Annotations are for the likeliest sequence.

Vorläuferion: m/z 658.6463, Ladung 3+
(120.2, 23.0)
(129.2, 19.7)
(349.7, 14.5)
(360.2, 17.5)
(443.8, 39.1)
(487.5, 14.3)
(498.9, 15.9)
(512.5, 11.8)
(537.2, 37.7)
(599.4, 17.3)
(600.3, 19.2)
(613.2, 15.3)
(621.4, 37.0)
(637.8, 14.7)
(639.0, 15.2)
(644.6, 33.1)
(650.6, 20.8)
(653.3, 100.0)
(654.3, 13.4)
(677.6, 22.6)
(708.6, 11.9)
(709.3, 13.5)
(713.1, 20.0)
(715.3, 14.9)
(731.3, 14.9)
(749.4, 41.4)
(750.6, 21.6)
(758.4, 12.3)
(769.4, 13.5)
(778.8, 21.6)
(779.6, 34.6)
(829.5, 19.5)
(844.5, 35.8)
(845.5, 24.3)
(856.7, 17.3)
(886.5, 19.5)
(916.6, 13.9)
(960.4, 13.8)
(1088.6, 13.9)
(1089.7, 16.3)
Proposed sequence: no reliable match
Observed mass: 1972.917 Da

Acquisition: The biological material was derived from Methylorubrum extorquens PA1. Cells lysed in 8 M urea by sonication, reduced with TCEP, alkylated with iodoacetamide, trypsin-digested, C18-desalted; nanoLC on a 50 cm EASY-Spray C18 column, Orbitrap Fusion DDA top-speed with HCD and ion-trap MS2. Sample details: strain: PA1; material: bacterial cells. Enzymatic digestion was performed using trypsin. Acquired on Orbitrap Fusion with HCD. The fragment scans are low resolution (about ±0.5 m/z).